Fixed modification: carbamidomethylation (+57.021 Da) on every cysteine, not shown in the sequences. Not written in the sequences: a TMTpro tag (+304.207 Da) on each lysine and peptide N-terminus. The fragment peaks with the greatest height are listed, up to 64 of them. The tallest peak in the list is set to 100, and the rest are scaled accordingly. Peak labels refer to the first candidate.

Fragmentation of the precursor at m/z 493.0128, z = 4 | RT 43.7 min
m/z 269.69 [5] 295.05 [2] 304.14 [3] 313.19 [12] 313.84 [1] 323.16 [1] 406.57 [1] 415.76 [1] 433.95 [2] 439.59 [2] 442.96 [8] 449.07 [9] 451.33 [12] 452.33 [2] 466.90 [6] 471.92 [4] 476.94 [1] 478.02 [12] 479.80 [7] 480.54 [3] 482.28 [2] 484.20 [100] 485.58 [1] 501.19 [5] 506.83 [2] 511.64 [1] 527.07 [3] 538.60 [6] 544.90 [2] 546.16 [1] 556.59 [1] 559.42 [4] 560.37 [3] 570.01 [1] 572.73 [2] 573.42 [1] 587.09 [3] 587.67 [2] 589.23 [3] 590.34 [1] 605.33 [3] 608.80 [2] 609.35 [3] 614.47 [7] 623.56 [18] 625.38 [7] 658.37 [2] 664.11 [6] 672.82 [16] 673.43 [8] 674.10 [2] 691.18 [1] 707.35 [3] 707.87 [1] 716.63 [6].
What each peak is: 451.33 y1; 625.38 y3; 313.19 y3(2+); 572.73 b7(2+); 623.56 b8(2+); 672.82 b9(2+); 452.33 y1 isotope
Potential peptides:
1. ECHLNADTVSSK | 98%
PTMs: only the fixed ones | Elemental formula: C70[13C]14H139N19[15N]4O28S | Monoisotopic mass: 1968.0232 Da | Precursor error: -0.5 ppm | Share of listed intensity explained: 21% | Backbone bonds with an ion: 4 of 11 | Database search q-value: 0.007 | Measured neutral mass: 1968.022 Da | Residues whose order the peaks leave open: E1-D7

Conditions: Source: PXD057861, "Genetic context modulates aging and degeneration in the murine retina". organism=Mus musculus. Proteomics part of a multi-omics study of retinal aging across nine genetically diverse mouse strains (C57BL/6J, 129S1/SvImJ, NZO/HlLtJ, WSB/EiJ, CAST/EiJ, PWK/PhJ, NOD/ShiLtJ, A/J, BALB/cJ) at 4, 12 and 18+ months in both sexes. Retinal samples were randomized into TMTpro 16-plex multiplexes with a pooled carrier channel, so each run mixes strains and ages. Sample details: material: retina; mixed conditions: nine mouse strains at 4, 12 and 18 months, both sexes, plus pooled carrier channel. Peptides were generated by digestion with trypsin. Fragmentation was carried out by CID, with Orbitrap Eclipse as the instrument. Expect fragment mass errors of up to 0.5 m/z.